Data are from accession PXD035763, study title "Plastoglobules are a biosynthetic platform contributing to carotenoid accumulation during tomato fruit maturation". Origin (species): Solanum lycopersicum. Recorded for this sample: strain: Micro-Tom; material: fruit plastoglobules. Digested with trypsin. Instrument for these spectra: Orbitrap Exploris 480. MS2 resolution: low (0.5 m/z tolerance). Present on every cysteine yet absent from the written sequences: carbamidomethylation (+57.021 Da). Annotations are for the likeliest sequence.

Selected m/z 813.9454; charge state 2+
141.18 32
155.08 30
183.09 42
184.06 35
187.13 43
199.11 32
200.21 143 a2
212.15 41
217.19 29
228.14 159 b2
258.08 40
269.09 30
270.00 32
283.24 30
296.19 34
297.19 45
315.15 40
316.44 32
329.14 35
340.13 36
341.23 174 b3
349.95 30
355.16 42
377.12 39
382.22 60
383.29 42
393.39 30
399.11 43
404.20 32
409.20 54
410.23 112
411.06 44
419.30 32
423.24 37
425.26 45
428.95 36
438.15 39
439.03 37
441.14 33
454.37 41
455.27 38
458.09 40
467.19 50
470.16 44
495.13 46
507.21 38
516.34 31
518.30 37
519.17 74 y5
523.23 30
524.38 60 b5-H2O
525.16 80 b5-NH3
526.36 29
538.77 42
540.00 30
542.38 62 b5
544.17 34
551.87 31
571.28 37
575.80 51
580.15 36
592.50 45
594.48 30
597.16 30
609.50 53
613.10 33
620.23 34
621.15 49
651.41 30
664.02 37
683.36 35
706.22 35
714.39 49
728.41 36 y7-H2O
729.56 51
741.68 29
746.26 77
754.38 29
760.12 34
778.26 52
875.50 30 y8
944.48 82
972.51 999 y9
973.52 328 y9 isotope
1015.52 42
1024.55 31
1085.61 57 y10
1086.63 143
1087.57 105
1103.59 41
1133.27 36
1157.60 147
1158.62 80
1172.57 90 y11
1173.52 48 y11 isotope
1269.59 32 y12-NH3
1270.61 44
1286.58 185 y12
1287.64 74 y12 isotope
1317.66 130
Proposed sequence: NLLNSIPENIGSLSR [confident]
Mods: none | Elemental formula: C69H119N21O24 | Calculated mass: 1625.8737 Da | Precursor error: +1.6 ppm | Intensity explained: 41% | Bond coverage: 7 of 14 | Neutral mass: 1625.876 Da | Order taken from the database: N1-L2, E8-I10, G11-R15